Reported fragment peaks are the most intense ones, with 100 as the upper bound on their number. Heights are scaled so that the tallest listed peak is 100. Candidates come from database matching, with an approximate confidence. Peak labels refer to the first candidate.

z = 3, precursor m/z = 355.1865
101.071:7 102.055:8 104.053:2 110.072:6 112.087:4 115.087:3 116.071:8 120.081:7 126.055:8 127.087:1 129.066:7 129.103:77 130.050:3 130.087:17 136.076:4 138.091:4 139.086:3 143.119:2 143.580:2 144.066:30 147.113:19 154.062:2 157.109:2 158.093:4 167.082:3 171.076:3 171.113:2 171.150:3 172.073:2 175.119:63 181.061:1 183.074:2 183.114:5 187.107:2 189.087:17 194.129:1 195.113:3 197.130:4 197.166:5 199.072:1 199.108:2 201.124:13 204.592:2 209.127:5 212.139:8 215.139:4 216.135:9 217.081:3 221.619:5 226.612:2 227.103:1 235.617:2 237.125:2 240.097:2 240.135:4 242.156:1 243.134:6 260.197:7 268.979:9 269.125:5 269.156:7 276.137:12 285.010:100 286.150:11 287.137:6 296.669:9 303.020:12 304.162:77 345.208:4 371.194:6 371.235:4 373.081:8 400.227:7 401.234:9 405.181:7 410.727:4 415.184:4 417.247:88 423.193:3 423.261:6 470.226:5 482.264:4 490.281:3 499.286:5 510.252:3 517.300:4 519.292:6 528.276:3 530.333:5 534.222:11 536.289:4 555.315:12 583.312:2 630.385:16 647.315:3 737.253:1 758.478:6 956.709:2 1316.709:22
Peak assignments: 102.055 -> Imm-E, 104.053 -> Imm-M, 112.087 -> Imm-R-NH3, 143.580 -> y(2)-H2O 2+, 157.109 -> y(1)-H2O, 158.093 -> y(1)-NH3, 175.119 -> y(1), 209.127 -> y(3) 2+, 212.139 -> b(2)-CH4SO, 276.137 -> b(2), 286.150 -> y(2)-H2O, 287.137 -> y(2)-NH3, 304.162 -> y(2), 405.181 -> b(3), 417.247 -> y(3), 470.226 -> b(4)-CH4SO, 530.333 -> y(4), 534.222 -> b(4), 583.312 -> b(5)-CH4SO, 647.315 -> b(5)
Best candidate: M[Oxidation]KEEIIER
Est. probability: 98%
Modified residues: oxidation on M1
Elemental formula: C44H78N12O16S
Calculated mass: 1062.5379 Da
Mass error: -0.3 ppm
Stretches of unproven order: M1-K2

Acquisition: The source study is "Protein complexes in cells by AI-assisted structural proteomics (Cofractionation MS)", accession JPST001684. Sample organism: Bacillus subtilis subsp. subtilis str. 168. Experimental condition: strain: 168. The protease here was trypsin. The experiment used Q Exactive as its mass spectrometer.